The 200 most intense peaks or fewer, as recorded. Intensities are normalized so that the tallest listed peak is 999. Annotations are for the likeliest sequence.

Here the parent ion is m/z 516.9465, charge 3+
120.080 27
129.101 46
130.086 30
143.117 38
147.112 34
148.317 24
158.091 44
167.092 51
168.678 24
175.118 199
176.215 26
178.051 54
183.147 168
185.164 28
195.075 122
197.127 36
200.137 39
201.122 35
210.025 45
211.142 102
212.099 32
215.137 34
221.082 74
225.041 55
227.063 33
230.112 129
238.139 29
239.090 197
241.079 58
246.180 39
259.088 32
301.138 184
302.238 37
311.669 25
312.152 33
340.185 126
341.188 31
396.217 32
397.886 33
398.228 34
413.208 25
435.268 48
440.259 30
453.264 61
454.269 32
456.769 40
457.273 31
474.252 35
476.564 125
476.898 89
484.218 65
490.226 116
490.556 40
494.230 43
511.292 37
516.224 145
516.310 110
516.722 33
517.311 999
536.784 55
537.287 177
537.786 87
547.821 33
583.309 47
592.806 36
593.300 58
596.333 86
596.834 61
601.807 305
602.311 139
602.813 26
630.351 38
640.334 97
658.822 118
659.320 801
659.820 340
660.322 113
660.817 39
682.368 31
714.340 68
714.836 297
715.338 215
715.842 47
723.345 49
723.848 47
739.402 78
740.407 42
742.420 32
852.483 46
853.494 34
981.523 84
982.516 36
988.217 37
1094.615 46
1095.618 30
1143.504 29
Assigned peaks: 147.112 = y1 +K, 246.180 = y2 +V, 440.259 = y3 +H[+57.0215], 511.292 = y4 +A, 640.334 = y5 +E, 739.402 = y6 +V, 852.483 = y7 +L, 981.523 = y8 +E, 1094.615 = y9 +L, 596.333 = y10²⁺ +P, 397.886 = y10³⁺, 259.088 = b2 +EE, 129.101 = y1-H2O, 130.086 = y1-NH3, 311.669 = y5-H2O²⁺, 312.152 = y5-NH3²⁺, 241.079 = b2-H2O, 398.228 = y10³⁺ isotope, 596.834 = y10²⁺ isotope, 740.407 = y6 isotope, 853.494 = y7 isotope, 982.516 = y8 isotope, 1095.618 = y9 isotope
Interpretation: EEVPLELVEAH[+57.0215]VK (prob. 0.40)
Observed mass: 1547.818 Da

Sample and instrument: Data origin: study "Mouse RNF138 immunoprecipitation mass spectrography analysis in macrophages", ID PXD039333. Experimental condition: organism: Mus musculus; strain: RAW264.7; material: macrophage cells; extract: co-immunoprecipitate, in-gel tryptic digest. Peptides were produced with trypsin as the protease. Note that the data were acquired on Q Exactive HF with HCD fragmentation.